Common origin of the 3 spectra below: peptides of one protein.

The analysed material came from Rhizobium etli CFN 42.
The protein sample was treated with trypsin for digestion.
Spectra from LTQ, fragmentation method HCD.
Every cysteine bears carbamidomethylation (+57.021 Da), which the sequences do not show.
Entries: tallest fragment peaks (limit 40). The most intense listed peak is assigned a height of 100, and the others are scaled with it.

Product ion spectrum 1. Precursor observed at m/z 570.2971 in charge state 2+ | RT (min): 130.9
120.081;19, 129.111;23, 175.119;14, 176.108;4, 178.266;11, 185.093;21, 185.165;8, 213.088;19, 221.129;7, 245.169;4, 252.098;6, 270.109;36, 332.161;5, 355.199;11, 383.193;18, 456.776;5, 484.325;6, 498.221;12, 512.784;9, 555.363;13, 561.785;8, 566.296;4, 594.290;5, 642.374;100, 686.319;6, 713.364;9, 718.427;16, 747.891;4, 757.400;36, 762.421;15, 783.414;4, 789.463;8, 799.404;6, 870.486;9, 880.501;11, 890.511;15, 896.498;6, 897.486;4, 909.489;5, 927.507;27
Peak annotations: 175.119 is y1 +R; 642.374 is y5; 757.400 is y6 +D; 870.486 is y7 +L; 927.507 is y8 +G; 512.784 is y9++ +P; 213.088 is b2 +DP; 270.109 is b3 +G; 383.193 is b4 +L; 498.221 is b5 +D; 909.489 is y8-H2O; 252.098 is b3-H2O; 185.093 is a2; 355.199 is a4; 561.785 is prec-NH3++
Leading candidate: DPGLDPAWIR
P(correct): 99%

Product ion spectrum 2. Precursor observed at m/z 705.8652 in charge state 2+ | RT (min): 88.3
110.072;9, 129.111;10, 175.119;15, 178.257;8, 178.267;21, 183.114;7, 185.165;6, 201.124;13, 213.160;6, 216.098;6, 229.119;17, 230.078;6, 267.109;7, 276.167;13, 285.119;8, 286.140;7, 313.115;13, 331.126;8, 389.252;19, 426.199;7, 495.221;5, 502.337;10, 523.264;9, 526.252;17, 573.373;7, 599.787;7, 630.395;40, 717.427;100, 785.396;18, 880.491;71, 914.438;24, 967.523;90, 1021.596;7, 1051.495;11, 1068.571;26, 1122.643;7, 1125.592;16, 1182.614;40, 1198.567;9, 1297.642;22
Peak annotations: 175.119 is y1 +R; 276.167 is y2 +T; 389.252 is y3 +I; 502.337 is y4 +I; 573.373 is y5 +A; 630.395 is y6 +G; 717.427 is y7 +S; 880.491 is y8 +Y; 967.523 is y9 +S; 1068.571 is y10 +T; 1125.592 is y11 +G; 1182.614 is y12 +G; 1297.642 is y13 +D; 229.119 is b2 +LD; 286.140 is b3 +G; 426.199 is b5-H2O; 201.124 is a2; 216.098 is internal-GGT; 230.078 is internal-DGG; 331.126 is internal-DGGT
Leading candidate: LDGGTSYSGAIITR
P(correct): 99%

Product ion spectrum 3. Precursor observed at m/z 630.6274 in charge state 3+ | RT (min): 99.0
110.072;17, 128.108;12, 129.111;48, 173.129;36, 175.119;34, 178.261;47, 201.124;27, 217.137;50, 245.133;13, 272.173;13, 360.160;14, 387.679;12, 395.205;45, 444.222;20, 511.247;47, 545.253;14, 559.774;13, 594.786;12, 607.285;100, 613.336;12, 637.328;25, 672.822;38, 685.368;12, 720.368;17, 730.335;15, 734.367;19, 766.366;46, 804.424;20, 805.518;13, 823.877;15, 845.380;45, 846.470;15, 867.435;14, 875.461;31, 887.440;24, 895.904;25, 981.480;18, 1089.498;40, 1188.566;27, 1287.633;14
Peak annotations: 175.119 is y1 +R; 395.205 is y3 +YG; 607.285 is y5 +PD; 720.368 is y6 +I; 867.435 is y7 +F; 981.480 is y8 +N; 559.774 is y9++ +H; 672.822 is y11++ +PE; 730.335 is y12++ +D; 845.380 is y14++ +TE; 895.904 is y15++ +T; 201.124 is b2 +VT; 173.129 is a2; 110.072 is Imm-H
Leading candidate: VTTEDPEHNFIPDYGR
P(correct): 99%
Likely interfering peptide: MLDPM[Oxidation]VVGEEHYEVAR (3+), giving 245.133 is b2; 360.160 is b3; 637.328 is y5; 1089.498 is y9; 1188.566 is y10; 1287.633 is y11

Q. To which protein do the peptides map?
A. Pyruvate carboxylase (pyc, Q2K340).

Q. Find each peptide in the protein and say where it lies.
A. VTTEDPEHNFIPDYGR (354-369), LDGGTSYSGAIITR (383-396), DPGLDPAWIR (799-808).

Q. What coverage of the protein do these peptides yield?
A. Sequence coverage is 3% (40 of 1154 residues).